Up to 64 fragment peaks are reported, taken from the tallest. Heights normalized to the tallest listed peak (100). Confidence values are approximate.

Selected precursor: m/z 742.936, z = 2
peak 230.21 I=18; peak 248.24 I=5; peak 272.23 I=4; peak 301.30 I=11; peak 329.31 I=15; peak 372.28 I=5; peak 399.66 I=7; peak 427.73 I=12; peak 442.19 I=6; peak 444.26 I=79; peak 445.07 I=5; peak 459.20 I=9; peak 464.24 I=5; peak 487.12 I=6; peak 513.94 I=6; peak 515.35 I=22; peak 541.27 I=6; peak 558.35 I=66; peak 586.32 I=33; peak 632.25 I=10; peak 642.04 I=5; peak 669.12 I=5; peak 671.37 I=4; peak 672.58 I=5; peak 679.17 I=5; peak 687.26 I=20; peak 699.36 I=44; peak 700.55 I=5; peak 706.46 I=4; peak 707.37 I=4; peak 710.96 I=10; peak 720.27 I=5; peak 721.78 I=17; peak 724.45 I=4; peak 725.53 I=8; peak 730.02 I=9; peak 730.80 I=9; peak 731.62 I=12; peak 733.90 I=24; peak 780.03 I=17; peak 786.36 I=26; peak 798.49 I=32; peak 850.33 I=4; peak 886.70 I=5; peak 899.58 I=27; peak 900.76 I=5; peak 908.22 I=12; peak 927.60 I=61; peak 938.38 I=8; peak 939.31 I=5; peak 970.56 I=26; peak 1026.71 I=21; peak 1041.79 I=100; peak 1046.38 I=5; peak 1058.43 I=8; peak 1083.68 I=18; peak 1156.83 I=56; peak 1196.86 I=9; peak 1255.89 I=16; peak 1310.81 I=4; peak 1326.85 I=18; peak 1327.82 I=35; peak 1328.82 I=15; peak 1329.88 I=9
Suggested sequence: (+229.16)-VDAAIVEVGIGGR
ID confidence: high
Modified residues: a TMT 6/10/11-plex tag on the N-terminus | Chemical formula: C62[13C]4H114N17[15N]O20 | Bond coverage: 11 of 12 | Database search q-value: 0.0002 | From protein: tetrahydrofolate synthase (PAPYR_1465, A0ABQ8UTY6) | Protein positions: 149-161 | Precursor neutral mass: 1483.857 Da | Stretches of unproven order: none
Annotated peaks: 272.23: y3-NH3 | 301.30: a1 | 329.31: b1 | 442.19: y5-NH3 | 444.26: b2 | 445.07: b2+i | 459.20: y5 | 515.35: b3 | 541.27: y6-NH3 | 558.35: y6 | 586.32: b4 | 671.37: a5 | 699.36: b5 | 700.55: b5+i | 733.90: p-H2O^2 | 786.36: y8 | 798.49: b6 | 899.58: y9 | 900.76: y9+i | 927.60: b7 | 970.56: y10 | 1026.71: b8 | 1041.79: y11 | 1083.68: b9 | 1156.83: y12 | 1196.86: b10 | 1310.81: b12

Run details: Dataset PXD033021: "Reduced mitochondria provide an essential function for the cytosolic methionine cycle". This one is from Paratrimastix pyriformis. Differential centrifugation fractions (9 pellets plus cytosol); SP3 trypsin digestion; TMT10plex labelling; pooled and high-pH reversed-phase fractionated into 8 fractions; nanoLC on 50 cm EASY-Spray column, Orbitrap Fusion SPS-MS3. Experimental condition: material: cells; tmt channels: differential centrifugation subcellular fractions (LOPIT). Proteolytic enzyme: trypsin. Mass spectrometer: Orbitrap Fusion. Fragmentation method: CID. Fragment m/z values are accurate only to about 0.5.